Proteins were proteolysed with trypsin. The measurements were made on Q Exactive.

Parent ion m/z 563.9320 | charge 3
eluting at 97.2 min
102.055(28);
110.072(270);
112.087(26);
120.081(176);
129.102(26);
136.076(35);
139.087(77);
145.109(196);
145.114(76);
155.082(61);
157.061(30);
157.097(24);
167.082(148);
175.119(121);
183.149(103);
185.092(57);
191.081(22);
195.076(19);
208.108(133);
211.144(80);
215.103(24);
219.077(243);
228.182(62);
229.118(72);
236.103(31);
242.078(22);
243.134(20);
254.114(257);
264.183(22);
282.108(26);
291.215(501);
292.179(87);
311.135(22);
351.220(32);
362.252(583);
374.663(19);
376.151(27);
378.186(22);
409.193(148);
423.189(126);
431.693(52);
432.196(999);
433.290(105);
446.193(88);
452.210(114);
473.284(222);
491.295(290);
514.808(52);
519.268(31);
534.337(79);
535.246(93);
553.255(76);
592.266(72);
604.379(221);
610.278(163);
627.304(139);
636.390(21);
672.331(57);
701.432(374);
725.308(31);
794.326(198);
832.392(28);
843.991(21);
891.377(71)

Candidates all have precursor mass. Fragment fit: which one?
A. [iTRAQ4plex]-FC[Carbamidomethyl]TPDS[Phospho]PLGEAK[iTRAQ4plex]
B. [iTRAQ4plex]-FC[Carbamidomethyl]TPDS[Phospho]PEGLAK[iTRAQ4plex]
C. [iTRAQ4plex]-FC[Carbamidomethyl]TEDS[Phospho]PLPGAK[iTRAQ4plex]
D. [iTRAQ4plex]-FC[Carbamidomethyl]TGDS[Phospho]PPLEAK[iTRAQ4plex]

D
Matched b and y ions by option: 6 for A, 5 for B, 5 for C and 11 for D.

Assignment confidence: 0.99
Peak annotations: 102.06 -> E immonium, 120.08 -> F immonium, 145.11 -> tag ion, 183.15 -> PL-CO internal, 211.14 -> PL internal, 243.13 -> LE internal, 264.18 -> a1, 291.22 -> y1, 292.18 -> b1, 351.22 -> y5²⁺, 362.25 -> y2, 452.21 -> b2, 473.28 -> y3-H2O, 491.30 -> y3, 535.25 -> b3-H2O, 553.26 -> b3, 592.27 -> b4-H2O, 604.38 -> y4, 610.28 -> b4, 701.43 -> y5, 725.31 -> b5, 794.33 -> b6-H3PO4, 891.38 -> b7-H3PO4